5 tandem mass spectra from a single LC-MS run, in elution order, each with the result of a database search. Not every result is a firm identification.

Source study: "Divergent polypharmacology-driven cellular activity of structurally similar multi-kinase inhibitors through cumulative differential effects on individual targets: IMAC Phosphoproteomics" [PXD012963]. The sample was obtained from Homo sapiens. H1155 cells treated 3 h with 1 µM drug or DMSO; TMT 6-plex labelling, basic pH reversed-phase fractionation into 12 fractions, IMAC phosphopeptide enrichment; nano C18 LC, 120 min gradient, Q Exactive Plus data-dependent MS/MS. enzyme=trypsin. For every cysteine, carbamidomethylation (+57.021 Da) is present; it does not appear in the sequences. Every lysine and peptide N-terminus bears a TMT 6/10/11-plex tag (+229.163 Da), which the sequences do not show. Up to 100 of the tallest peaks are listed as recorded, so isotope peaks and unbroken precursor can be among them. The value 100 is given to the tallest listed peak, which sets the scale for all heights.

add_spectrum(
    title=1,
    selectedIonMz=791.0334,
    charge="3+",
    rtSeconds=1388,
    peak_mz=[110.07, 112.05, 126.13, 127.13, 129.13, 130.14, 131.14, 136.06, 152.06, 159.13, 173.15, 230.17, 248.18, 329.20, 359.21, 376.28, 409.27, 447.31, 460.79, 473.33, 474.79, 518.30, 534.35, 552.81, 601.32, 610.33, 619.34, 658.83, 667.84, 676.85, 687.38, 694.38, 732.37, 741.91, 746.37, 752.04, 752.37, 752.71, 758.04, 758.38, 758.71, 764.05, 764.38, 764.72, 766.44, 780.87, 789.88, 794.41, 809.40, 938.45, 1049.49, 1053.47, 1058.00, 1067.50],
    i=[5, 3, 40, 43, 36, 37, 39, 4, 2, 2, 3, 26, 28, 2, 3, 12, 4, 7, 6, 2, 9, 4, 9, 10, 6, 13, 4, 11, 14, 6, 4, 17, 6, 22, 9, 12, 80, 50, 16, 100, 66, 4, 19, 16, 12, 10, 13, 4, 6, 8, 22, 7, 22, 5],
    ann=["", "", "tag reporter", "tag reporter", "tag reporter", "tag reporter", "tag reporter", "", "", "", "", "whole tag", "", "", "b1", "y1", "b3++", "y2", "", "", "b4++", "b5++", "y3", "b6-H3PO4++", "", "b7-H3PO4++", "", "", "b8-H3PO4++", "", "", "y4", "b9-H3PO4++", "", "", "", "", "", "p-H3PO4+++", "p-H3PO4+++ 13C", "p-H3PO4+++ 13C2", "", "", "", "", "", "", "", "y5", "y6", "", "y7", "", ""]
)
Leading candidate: EKTMSS(+79.97)DDEDCSAK with an M+1 precursor
Confidence: 85%
Other candidates: EKTMS(+79.97)SDDEDCSAK with an M+1 precursor (10%)
The doubt is over which residue is modified.
Modified residues: phosphorylation on S6 | Bonds covered: 11 of 13 | Protein's organism: Homo sapiens

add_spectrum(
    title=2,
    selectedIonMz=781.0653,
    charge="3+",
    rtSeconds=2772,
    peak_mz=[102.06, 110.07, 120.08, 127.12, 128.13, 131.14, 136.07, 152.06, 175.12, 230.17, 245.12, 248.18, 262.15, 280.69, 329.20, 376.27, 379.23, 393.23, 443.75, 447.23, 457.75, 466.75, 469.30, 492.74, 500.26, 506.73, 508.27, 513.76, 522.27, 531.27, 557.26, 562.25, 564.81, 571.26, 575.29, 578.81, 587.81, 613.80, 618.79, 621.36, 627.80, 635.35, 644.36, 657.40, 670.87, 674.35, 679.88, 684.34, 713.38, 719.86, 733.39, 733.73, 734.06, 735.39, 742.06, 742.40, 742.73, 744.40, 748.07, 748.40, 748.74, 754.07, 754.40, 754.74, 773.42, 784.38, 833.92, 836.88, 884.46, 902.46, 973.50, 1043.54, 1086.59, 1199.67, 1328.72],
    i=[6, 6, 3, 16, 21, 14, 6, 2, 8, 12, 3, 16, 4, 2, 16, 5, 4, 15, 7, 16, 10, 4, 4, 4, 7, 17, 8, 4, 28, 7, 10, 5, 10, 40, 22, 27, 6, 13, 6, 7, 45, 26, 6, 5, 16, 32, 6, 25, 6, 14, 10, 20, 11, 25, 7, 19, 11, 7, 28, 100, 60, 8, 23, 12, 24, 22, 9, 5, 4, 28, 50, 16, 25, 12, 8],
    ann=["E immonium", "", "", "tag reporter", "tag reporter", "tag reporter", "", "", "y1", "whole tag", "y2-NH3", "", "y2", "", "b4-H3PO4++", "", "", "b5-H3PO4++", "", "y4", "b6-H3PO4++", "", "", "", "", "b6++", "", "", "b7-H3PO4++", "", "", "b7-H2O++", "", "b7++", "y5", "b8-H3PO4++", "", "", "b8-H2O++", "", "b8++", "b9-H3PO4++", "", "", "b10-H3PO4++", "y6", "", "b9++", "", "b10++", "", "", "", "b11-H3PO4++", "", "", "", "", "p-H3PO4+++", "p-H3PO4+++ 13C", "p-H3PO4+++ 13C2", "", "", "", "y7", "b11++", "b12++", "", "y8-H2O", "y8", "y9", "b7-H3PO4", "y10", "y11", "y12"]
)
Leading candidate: T(+79.97)RTSQEELLAEVVQGQSR with an M+1 precursor
Confidence: 50%
Other candidates: TRTS(+79.97)QEELLAEVVQGQSR with an M+1 precursor (40%); TRT(+79.97)SQEELLAEVVQGQSR with an M+1 precursor (10%)
The doubt is over which residue is modified.
Protein's organism: Homo sapiens

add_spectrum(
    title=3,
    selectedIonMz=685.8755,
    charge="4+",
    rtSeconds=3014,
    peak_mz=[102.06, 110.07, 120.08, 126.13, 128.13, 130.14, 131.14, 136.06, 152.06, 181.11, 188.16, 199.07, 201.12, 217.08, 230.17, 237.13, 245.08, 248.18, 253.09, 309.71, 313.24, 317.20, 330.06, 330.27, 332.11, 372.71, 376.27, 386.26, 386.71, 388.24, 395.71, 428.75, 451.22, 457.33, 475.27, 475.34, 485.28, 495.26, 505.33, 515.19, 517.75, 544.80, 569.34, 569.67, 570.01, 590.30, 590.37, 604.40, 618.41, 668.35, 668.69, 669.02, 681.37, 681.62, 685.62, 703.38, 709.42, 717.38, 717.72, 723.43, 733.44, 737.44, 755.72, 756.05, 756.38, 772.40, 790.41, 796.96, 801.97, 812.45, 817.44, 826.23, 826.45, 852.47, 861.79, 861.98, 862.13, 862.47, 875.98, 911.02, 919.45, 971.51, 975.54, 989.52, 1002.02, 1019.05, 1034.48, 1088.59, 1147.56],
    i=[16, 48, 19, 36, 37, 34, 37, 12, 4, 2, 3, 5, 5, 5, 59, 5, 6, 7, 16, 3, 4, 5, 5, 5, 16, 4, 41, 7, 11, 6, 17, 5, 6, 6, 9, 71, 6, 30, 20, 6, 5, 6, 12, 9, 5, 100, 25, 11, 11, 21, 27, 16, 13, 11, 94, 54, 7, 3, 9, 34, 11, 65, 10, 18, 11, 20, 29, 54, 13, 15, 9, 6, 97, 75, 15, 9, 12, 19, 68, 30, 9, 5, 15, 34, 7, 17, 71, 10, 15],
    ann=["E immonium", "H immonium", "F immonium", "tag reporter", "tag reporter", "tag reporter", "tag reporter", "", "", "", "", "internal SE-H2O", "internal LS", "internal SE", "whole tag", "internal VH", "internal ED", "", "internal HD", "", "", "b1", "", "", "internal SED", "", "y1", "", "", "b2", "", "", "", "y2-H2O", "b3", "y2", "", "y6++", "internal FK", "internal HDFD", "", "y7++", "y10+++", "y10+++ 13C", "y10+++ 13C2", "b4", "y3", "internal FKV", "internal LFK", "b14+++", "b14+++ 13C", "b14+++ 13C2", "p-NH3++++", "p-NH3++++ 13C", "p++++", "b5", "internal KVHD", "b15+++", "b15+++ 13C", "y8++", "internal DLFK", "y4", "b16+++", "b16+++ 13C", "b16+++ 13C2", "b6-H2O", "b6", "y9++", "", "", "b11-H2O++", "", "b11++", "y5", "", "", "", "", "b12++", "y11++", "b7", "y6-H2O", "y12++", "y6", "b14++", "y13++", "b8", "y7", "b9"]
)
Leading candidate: SASDLSEDLFKVHDFDVK with an M+1 precursor
Confidence: 99%
Modified residues: only the fixed ones | Bonds covered: 17 of 17 | Protein's organism: Homo sapiens

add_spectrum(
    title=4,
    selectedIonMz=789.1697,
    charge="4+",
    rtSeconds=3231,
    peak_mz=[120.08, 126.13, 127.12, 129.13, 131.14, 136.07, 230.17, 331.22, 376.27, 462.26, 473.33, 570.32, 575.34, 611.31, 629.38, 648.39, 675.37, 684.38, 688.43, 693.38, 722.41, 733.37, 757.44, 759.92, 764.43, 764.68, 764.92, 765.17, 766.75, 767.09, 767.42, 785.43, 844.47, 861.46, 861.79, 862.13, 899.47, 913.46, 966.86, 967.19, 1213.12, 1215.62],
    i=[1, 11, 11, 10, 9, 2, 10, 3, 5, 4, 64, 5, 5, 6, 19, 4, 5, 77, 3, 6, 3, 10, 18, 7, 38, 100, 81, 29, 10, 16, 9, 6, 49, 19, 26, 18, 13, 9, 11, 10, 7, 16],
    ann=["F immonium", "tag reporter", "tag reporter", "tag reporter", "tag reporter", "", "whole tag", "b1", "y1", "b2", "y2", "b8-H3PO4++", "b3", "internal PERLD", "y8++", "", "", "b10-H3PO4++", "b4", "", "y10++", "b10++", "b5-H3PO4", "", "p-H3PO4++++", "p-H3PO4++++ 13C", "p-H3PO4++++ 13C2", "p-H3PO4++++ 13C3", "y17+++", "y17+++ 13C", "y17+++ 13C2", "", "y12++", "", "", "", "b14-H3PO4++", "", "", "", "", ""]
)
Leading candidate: TMIIS(+79.97)PERLDPFADGGKTPDPK with an M+1 precursor
Confidence: 99%
Modified residues: phosphorylation on S5 | Bonds covered: 10 of 21 | Protein's organism: Homo sapiens

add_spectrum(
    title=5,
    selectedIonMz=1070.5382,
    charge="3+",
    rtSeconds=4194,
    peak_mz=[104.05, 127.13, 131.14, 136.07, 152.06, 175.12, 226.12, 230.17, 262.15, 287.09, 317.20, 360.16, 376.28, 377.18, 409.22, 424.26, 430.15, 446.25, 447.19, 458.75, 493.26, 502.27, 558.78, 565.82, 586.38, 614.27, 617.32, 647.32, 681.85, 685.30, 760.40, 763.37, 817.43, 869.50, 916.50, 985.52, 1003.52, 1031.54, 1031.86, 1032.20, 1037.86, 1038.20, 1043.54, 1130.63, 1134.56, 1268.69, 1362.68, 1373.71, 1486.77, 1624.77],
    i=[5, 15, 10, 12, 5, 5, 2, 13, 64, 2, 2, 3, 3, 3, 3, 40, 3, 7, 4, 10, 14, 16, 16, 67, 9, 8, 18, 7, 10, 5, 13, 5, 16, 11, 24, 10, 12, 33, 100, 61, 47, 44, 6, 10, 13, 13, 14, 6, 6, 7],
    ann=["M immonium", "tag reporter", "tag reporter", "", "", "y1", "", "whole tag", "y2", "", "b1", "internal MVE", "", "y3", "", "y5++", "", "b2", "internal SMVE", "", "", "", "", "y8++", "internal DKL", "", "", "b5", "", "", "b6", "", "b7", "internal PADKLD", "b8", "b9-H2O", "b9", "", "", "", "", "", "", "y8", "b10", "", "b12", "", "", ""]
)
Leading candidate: SESGGLGVSMVEYVLSSS(+79.97)PADKLDSR with an M+1 precursor
Confidence: 80%
Other candidates: SESGGLGVSMVEYVLS(+79.97)SSPADKLDSR with an M+1 precursor (10%); SESGGLGVSMVEYVLSS(+79.97)SPADKLDSR with an M+1 precursor (10%)
The doubt is over which residue is modified.
Protein's organism: Homo sapiens